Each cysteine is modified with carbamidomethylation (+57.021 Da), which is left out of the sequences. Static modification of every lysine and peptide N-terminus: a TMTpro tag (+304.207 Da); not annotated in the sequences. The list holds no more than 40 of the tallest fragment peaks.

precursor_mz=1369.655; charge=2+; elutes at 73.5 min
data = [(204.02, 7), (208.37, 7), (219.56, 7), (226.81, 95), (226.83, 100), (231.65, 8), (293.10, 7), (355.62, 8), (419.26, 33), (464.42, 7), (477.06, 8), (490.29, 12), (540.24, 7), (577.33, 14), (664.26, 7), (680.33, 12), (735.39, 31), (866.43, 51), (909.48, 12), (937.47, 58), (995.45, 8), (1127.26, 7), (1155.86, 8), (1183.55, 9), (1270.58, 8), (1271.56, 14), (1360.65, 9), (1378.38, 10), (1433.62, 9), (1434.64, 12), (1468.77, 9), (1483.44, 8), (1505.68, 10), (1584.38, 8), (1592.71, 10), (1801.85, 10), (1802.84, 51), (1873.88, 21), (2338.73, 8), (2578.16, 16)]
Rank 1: NASGTMAPLSAYSSTEWTYGSPR
Confidence: confident, 99%
Modified residues: only the fixed ones | Chemical formula: C113[13C]7H181N29[15N]2O40S | Calculated mass: 2737.2978 Da | Measured neutral mass: 2737.295 Da | Residues the ladder does not order: G4-T5, P8-A11, S14-T15, E16-W17, T18-R23
Labelled peaks: 419.26 = b1, 490.29 = b2, 577.33 = b3, 680.33 = y6, 735.39 = b5, 866.43 = b6, 909.48 = a7, 937.47 = b7, 995.45 = y8, 1183.55 = y10, 1270.58 = y11, 1360.65 = precursor-18^2, 1433.62 = y12, 1434.64 = y12 isotope, 1468.77 = b12, 1801.85 = y16

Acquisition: The protease used was trypsin. The instrument in this experiment was Orbitrap Fusion Lumos.